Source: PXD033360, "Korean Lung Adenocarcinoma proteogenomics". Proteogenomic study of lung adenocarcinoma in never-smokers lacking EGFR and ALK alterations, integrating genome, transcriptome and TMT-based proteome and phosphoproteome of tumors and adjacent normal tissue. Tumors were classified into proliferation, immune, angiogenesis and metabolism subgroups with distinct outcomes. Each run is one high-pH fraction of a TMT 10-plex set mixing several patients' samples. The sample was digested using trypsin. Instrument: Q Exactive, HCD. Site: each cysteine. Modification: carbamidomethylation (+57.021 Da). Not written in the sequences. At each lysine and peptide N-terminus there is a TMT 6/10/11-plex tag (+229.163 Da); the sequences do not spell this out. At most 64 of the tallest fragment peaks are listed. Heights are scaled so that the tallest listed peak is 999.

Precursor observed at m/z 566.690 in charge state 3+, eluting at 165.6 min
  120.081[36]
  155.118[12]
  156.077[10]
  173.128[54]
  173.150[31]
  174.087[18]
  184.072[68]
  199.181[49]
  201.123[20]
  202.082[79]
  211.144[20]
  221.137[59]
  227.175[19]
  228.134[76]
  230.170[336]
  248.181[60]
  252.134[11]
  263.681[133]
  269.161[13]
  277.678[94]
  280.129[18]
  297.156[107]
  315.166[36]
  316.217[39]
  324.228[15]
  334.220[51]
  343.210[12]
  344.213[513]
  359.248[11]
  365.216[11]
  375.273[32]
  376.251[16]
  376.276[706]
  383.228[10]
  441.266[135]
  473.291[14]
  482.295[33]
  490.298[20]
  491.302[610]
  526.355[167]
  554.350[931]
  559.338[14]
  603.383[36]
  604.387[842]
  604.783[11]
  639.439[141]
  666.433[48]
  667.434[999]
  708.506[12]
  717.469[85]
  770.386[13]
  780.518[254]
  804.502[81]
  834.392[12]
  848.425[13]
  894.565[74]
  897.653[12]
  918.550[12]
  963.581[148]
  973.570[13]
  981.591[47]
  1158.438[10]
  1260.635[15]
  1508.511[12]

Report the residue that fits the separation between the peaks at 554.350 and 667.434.
The interval measures 113.084 and matches leucine or isoleucine (L/I), residue mass 113.084.

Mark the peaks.
667.434 is b_4 | 554.350 is b_3 | 604.387 is y_3 | 376.276 is y_1 | 491.302 is y_2 | 344.213 is b_1 | 230.170 is whole tag | 780.518 is b_5 | 526.355 is a_3 | 963.581 is b_7-H2O | 639.439 is a_4 | 441.266 is b_2 | 297.156 is int(INS-H2O) | 717.469 is y_4 | 804.502 is y_5 | 202.082 is int(NS) | 228.134 is int(IN) | 894.565 is b_6 | 184.072 is int(NS-H2O) | 173.128 is int(SI-CO) | 199.181 is int(LI-CO) | 981.591 is b_7 | 316.217 is a_1 | 315.166 is int(INS) | 211.144 is int(PL) | 201.123 is int(SI) | 227.175 is int(LI) | 174.087 is int(NS-CO) | 324.228 is int(PLI) | 473.291 is y_2-H2O | 918.550 is y_6 | 359.248 is y_1-NH3

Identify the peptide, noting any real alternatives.
NPLIINSIIDK, 99%